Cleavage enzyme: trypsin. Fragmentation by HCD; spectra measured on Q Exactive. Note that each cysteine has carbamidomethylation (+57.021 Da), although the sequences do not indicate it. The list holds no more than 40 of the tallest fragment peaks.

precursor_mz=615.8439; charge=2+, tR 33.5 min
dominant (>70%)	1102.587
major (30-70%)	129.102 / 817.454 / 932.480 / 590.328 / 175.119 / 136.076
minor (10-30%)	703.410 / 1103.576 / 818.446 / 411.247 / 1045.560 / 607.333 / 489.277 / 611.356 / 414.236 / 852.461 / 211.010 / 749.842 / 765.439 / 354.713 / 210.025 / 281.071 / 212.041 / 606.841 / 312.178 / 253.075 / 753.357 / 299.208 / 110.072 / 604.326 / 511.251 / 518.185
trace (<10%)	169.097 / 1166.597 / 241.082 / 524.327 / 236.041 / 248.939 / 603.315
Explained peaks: 169.097 b2-NH3 | 175.119 y1 | 299.208 b3 | 312.178 b6-H2O²⁺ | 414.236 b4 | 489.277 y4 | 511.251 b5-NH3 | 590.328 y5 | 606.841 p-H2O²⁺ | 607.333 p-NH3²⁺ | 703.410 y6 | 817.454 y7 | 932.480 y8 | 1045.560 y9 | 1102.587 y10
Best candidate: KGIDNLTTNVR (0.99)
PTMs: none
Monoisotopic mass: 1229.6728 Da
Share of listed intensity explained: 52%
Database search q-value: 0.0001
Stretches of unproven order: T8-V10